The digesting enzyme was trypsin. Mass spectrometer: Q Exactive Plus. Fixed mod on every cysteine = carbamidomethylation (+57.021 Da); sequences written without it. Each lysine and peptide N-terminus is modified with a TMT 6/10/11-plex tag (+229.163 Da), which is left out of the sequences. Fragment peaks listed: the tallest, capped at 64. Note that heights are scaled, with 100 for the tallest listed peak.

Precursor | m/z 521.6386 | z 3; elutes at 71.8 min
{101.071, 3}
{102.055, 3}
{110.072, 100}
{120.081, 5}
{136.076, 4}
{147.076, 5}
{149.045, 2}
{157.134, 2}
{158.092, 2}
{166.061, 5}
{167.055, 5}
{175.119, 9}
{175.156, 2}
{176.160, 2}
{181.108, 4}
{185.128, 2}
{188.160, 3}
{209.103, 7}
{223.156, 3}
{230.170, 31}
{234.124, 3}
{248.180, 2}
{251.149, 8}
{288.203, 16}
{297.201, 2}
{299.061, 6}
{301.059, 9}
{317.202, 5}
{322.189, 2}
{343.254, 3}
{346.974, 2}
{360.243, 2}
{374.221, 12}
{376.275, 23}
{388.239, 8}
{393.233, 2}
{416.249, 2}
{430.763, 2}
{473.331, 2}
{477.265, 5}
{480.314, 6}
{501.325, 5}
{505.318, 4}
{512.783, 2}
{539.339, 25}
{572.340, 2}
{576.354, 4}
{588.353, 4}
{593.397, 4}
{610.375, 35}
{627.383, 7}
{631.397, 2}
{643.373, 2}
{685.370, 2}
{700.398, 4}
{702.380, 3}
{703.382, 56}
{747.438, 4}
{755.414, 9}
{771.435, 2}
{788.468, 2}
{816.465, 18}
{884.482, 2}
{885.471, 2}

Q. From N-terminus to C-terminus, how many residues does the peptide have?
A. The peptide is 10 residues long.

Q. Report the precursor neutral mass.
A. It is 1561.894 Da, since (m/z − 1.00728) × 3 gives that value.

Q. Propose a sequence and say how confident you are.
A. {"SALSDLHAYK": "near certain"}

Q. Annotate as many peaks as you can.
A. 376.275 y1 | 539.339 y2 | 610.375 y3 | 747.438 y4 | 374.221 y4++ | 430.763 y5++ | 317.202 b1 | 388.239 b2 | 501.325 b3 | 588.353 b4 | 703.382 b5 | 816.465 b6 | 477.265 b7++ | 512.783 b8++ | 685.370 b5-H2O | 360.243 a2 | 473.331 a3 | 788.468 a6 | 157.134 int AL-CO | 181.108 int HA-CO | 185.128 int AL | 209.103 int HA | 223.156 int LH-CO | 251.149 int LH | 322.189 int LHA | 110.072 immonium H | 136.076 immonium Y | 230.170 tag ion

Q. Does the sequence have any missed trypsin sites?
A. Missed cleavages: none.

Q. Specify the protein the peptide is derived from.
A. Hemoglobin subunit alpha (HBA, P60529), residues 81 to 90; it is shared, with other genes numbering 7.

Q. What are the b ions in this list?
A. b1, b2, b3, b4, b5, b6, b7 and b8.